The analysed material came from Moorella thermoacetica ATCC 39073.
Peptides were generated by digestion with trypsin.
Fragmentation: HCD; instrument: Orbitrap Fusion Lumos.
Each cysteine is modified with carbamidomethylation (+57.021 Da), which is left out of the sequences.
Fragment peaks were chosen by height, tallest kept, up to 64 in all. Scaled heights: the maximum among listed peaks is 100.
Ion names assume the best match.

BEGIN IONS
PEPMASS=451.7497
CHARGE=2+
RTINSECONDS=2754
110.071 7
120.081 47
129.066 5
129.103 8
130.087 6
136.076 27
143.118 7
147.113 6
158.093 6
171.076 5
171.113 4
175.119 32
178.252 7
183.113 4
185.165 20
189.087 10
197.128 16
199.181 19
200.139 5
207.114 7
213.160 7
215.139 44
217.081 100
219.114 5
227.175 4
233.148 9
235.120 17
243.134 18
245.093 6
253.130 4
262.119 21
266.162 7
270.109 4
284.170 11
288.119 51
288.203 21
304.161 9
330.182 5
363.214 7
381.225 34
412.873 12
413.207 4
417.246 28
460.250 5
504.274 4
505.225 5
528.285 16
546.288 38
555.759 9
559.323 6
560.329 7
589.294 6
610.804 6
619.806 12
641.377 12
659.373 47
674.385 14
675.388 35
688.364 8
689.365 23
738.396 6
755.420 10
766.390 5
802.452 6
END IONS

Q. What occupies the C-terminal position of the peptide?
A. Residue: lysine (K).

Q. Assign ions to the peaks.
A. y1 +K at 147.113; y2 +H at 284.170; y3 +P at 381.225; y4 +F at 528.285; y5 +L at 641.377; y6 +N at 755.420; b2 +FN at 262.119; y1-H2O at 129.103; y1-NH3 at 130.087; y2-H2O at 266.162; y3-H2O at 363.214; y6-NH3 at 738.396; b2-NH3 at 245.093; immonium H at 110.071; immonium F at 120.081

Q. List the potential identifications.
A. FNLFPHK [0.99]

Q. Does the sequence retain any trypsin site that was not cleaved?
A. Missed cleavages: none.